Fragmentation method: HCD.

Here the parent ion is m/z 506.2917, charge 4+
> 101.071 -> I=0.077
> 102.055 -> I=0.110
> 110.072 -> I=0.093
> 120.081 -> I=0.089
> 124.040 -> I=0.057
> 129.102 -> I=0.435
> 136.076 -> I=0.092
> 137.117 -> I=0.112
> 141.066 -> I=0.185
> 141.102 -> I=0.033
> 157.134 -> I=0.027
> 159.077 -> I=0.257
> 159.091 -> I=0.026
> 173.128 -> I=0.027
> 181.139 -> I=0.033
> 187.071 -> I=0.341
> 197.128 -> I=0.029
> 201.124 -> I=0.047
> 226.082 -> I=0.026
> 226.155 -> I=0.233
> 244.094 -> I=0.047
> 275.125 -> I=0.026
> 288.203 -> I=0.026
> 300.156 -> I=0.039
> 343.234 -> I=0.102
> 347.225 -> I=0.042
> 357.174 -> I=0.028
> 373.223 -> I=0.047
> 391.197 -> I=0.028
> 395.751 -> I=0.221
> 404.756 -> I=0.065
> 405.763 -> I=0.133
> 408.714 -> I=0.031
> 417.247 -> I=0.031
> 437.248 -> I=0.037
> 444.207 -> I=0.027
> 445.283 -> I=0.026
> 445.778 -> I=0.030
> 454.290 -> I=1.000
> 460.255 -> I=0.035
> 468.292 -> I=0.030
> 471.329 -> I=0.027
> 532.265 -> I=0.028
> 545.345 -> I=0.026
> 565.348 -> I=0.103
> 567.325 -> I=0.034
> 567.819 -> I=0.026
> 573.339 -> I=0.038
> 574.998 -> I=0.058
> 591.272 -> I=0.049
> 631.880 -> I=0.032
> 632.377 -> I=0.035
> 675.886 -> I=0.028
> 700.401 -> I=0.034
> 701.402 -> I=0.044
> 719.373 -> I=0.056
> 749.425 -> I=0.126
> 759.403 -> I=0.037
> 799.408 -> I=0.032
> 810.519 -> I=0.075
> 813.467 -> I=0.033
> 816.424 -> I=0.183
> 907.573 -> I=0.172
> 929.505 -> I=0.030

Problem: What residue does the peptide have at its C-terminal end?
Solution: V, valine.

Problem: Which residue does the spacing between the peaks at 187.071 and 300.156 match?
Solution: With a residue mass of 113.084, leucine or isoleucine (L/I) matches the gap of 113.085.

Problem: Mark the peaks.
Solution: 343.23 -> y3, 471.33 -> y4, 810.52 -> y7, 405.76 -> y7²⁺, 907.57 -> y8, 454.29 -> y8²⁺, 632.38 -> y11²⁺, 675.89 -> y12²⁺, 749.43 -> y13²⁺, 813.47 -> y14²⁺, 575.00 -> y15³⁺, 187.07 -> b2, 300.16 -> b3, 759.40 -> b7, 445.78 -> y8-NH3²⁺, 159.08 -> a2, 173.13 -> internal-SL-CO, 201.12 -> internal-SL, 226.16 -> internal-PK, 244.09 -> internal-QD, 357.17 -> internal-LQD, 373.22 -> internal-PKF, 437.25 -> internal-PPNK, 444.21 -> internal-SLQD, 460.26 -> internal-PKFS, 468.29 -> internal-PNKK, 565.35 -> internal-PPNKK, 573.34 -> internal-PKFSL, 701.40 -> internal-PKFSLQ, 101.07 -> imm(Q), 102.06 -> imm(E), 120.08 -> imm(F)

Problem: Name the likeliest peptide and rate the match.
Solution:
1. GEIPKFSLQDPPNKKPKV - almost certain, 99%

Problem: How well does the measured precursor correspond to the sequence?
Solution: The mass error is +3.3 ppm, as the calculated m/z is 506.2900.

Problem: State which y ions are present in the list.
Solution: y3, y4, y7, y8, y11, y12, y13, y14 and y15.

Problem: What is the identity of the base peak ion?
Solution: The peak at m/z 454.290 comes from y8²⁺, that is, the last 8 residues (PPNKKPKV), charge 2+.

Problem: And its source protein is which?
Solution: UDP-glucose 6-dehydrogenase (UGDH, O60701), residues 477 to 494.